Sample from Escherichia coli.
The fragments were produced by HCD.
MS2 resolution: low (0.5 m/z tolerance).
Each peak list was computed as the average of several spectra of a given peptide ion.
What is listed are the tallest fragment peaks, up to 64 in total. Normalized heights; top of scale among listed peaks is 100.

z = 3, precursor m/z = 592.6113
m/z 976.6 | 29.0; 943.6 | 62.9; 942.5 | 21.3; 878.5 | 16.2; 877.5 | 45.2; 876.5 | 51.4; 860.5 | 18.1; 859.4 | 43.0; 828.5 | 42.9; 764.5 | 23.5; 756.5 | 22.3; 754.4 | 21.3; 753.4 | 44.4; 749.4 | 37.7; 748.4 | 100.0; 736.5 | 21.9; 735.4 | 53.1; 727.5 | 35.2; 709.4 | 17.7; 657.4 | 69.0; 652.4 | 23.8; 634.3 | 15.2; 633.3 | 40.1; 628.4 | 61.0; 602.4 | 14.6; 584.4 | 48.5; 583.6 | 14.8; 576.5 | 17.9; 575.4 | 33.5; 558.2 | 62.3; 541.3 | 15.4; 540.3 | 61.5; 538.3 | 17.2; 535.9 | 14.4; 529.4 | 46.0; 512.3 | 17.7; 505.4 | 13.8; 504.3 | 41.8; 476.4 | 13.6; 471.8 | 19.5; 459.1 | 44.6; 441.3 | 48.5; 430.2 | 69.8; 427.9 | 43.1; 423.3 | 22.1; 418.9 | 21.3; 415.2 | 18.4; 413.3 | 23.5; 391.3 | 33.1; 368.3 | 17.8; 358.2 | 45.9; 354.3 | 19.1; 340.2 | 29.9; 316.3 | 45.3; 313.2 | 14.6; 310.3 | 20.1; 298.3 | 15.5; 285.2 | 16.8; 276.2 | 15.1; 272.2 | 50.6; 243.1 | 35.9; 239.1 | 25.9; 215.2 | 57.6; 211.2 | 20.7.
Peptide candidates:
  HTAIDGGTFQN(deam)EITDR: 99%
PTMs: deamidation on N11; Bond coverage: 12 of 15; Order taken from the database: H1-T2, T14-R16
Assigned peaks:
- y3, 391.3
- y4, 504.3
- y5, 633.3
- y6, 748.4
- y7, 876.5
- y8^2+, 512.3
- b2, 239.1
- b3, 310.3
- b4, 423.3
- b5, 538.3
- b6^2+, 298.3
- b7, 652.4
- b8, 753.4
- b8-H2O^2+, 368.3
- a2, 211.2
- y4 13C, 505.4
- y6 13C, 749.4
- b8 13C, 754.4